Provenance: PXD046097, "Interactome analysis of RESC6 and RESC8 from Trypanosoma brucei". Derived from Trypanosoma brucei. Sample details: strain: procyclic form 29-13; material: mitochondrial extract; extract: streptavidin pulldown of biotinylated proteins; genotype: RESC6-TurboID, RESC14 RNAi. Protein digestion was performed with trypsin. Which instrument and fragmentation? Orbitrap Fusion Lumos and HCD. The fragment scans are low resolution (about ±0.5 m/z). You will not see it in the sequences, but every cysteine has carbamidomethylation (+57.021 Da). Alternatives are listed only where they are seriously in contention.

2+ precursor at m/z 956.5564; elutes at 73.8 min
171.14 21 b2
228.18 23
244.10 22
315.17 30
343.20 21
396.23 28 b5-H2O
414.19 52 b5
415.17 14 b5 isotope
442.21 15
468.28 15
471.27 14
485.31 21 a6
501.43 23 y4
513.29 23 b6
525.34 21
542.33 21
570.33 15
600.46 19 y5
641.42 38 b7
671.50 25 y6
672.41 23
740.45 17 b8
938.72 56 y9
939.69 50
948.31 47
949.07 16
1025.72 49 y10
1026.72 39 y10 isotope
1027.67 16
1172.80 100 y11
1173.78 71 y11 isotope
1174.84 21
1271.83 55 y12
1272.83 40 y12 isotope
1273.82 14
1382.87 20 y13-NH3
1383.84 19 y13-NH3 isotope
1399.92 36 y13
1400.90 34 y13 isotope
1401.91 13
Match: VAAGDVQVFSPAVAVQLLK (high)
Mods: none; Calculated mass: 1911.0829 Da; Error: +8.0 ppm; Bonds covered: 10 of 18; Protein match: Pentacotripeptide-repeat region of PRORP domain-containing protein (Tb09.211.3720, Q38DD7); Protein positions: 508-526; Taxon: Trypanosoma brucei; Stretches of unproven order: V1-A2, A3-D5, P11-V13, Q16-K19